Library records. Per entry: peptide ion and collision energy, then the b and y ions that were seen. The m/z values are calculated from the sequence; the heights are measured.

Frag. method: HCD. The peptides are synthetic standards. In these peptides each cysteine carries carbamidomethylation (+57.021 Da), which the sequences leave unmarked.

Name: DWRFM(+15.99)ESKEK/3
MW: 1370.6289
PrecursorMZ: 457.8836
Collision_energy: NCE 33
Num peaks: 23
147.113 87 y1
229.611 10 b3++
246.145 34 y4++
276.155 34 y2
302.114 13 b2
303.145 3 b4++
310.666 1 y5++
376.663 8 b5++
384.184 6 y6++
404.250 19 y3
441.184 5 b6++
458.215 77 b3
491.282 47 y4
535.769 100 y8++
605.283 24 b4
613.269 6 b9++
620.325 36 y5
628.808 20 y9++
752.318 6 b5
767.360 5 y6
881.361 4 b6
914.429 3 y7
968.393 3 b7

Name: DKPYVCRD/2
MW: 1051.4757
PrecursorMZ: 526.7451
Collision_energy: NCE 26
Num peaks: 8
244.129 20 b2
405.184 54 y6++
450.177 4 y3
460.226 2 b7++
469.232 13 y7++
549.245 6 y4
712.308 8 y5
809.361 100 y6

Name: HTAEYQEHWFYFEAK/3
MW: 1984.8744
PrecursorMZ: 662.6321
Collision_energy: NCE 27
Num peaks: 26
147.113 37 y1
218.150 100 y2
239.114 63 b2
347.193 7 y3
439.194 11 b4
494.261 11 y4
498.712 44 b8++
564.269 19 y8++
591.752 22 b9++
602.257 7 b5
665.286 30 b10++
730.315 11 b6
746.818 30 b11++
774.351 15 y11++
804.393 37 y6
820.352 15 b12++
838.873 7 y12++
859.358 22 b7
874.391 52 y13++
884.873 41 b13++
920.392 11 b14++
924.915 56 y14++
990.472 37 y7
996.417 7 b8
1127.531 7 y8
1256.573 4 y9

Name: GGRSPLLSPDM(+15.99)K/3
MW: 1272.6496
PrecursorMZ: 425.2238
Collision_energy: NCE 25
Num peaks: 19
147.113 2 y1
228.122 27 b5++
253.618 35 y4++
271.151 2 b3
284.664 20 b6++
294.148 30 y2
297.134 31 y5++
341.206 15 b7++
353.676 3 y6++
358.183 7 b4
384.722 14 b8++
409.175 13 y3
455.236 1 b5
506.228 94 y4
568.320 100 b6
593.260 70 y5
681.404 28 b7
706.344 25 y6
768.436 7 b8

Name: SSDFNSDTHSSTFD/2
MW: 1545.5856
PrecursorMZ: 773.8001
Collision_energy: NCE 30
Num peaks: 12
134.045 13 y1
175.071 40 b2
281.113 76 y2
290.098 100 b3
382.161 10 y3
437.167 22 b4
693.284 19 y6
794.332 22 y7
909.358 20 y8
996.391 50 y9
1110.433 63 y10
1257.502 18 y11

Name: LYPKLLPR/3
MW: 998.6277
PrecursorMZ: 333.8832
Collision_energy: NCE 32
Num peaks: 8
175.119 19 y1
272.172 37 y2
313.721 11 y5++
362.247 16 y6++
385.256 24 y3
498.340 100 y4
626.435 64 y5
723.488 9 y6

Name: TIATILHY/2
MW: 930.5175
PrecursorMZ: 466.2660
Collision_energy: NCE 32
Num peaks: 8
182.081 36 y1
215.139 38 b2
286.176 20 b3
319.140 100 y2
432.224 25 y3
545.308 7 y4
646.356 16 y5
717.393 67 y6

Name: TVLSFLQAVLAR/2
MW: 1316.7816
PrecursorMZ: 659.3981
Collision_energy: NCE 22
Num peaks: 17
175.119 9 y1
201.123 49 b2
246.156 10 y2
314.207 20 b3
359.240 15 y3
401.239 15 b4
458.309 7 y4
529.346 34 y5
548.308 10 b5
559.340 54 y10++
657.404 100 y6
661.392 28 b6
770.488 36 y7
917.557 25 y8
959.556 7 b9
1004.589 48 y9
1117.673 35 y10

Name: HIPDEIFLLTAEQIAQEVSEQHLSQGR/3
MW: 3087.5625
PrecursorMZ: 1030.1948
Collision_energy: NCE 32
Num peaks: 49
175.119 2 y1
232.140 8 y2
251.150 100 b2
349.191 2 y6++
360.199 6 y3
426.716 2 b7++
447.231 24 y4
483.258 5 b8++
521.257 3 y9++
539.800 3 b9++
560.315 13 y5
570.791 2 y10++
590.324 4 b10++
592.273 2 b5
690.364 3 b12++
697.374 17 y6
699.342 1 y12++
705.357 4 b6
734.861 3 y13++
754.393 1 b13++
791.403 1 y14++
825.433 11 y7
852.425 8 b7
855.432 2 y15++
919.953 2 y16++
954.475 7 y8
955.472 4 y17++
965.509 9 b8
1005.996 3 y18++
1041.507 23 y9
1062.538 4 y19++
1078.593 8 b9
1119.080 2 y20++
1140.576 14 y10
1179.641 3 b10
1192.614 3 y21++
1250.678 2 b11
1269.618 12 y11
1313.677 1 y23++
1379.721 3 b12
1397.677 10 y12
1419.717 26 y25++
1468.714 22 y13
1507.779 3 b13
1581.798 6 y14
1620.863 1 b14
1709.857 4 y15
1838.899 5 y16
1909.936 4 y17

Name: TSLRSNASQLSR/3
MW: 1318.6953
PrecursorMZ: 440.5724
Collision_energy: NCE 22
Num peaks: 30
175.119 6 y1
188.121 3 y3++
189.087 18 b2
229.640 2 b4++
252.150 9 y4++
262.151 32 y2
295.666 18 y5++
330.177 8 b6++
331.185 5 y6++
365.696 29 b7++
375.235 89 y3
388.206 1 y7++
409.212 27 b8++
431.723 2 y8++
458.272 4 b4
473.241 13 b9++
503.294 100 y4
509.773 8 y9++
529.783 4 b10++
545.304 3 b5
566.315 79 y10++
573.299 8 b11++
590.326 51 y5
609.831 50 y11++
659.347 18 b6
661.363 10 y6
730.384 32 b7
817.416 13 b8
862.438 2 y8
945.475 5 b9